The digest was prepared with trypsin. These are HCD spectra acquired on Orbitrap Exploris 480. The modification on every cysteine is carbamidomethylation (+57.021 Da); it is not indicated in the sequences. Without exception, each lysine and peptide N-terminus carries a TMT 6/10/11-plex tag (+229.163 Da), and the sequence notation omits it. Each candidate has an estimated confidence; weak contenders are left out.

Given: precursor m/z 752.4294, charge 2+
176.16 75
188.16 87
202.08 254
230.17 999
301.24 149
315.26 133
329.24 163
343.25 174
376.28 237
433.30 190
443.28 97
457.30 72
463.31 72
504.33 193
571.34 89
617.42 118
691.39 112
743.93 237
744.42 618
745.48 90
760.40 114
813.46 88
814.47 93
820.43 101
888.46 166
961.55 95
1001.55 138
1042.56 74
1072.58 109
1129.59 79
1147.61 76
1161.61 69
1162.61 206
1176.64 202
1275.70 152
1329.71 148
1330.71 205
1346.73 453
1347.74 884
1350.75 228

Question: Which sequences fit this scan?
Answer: INNLENNSK, probability 99%

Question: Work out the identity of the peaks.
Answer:
mz,ion
230.17,whole tag
315.26,a1
343.25,b1
376.28,y1
457.30,b2
463.31,y2
571.34,b3
691.39,y4
813.46,b5
820.43,y5
1161.61,y8

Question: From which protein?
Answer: UDP-3-O-acylglucosamine N-acyltransferase (lpxD, A0AAJ1R405, Chryseobacterium gambrini), residues 330 to 338 (other genes whose proteins hold it: 1).

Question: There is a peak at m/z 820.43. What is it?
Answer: At m/z 820.43: y5, corresponding to the last 5 residues (ENNSK), charge 1+.

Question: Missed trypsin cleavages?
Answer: Missed sites: 0.